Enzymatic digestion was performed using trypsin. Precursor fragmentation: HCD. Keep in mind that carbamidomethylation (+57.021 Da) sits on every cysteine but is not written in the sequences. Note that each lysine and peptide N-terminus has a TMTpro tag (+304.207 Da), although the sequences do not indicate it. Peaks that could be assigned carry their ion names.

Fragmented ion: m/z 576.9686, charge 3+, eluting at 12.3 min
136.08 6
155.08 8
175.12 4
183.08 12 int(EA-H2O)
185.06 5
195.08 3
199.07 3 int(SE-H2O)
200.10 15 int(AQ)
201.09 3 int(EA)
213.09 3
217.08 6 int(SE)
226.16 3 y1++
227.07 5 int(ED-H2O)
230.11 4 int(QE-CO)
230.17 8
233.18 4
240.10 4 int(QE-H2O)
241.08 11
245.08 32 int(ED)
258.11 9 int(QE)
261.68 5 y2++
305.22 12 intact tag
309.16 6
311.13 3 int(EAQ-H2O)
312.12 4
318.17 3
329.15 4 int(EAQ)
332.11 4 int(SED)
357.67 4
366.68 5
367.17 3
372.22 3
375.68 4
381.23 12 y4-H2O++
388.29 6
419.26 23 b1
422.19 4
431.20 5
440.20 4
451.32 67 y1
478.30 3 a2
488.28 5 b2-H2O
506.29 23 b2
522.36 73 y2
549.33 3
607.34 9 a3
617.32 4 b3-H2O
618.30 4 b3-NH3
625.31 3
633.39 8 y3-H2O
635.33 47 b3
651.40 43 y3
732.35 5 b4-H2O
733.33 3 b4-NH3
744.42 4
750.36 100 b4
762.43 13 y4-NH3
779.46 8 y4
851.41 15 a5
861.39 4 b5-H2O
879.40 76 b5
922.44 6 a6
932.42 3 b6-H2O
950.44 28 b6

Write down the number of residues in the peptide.
The peptide is 10 residues long.

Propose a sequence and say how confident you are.
NSEDEAQEAK
Probability correct: 0.99

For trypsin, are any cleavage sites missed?
Zero.

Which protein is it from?
NBAS subunit of NRZ tethering complex (NBAS, A2RRP1), residues 1936 to 1945.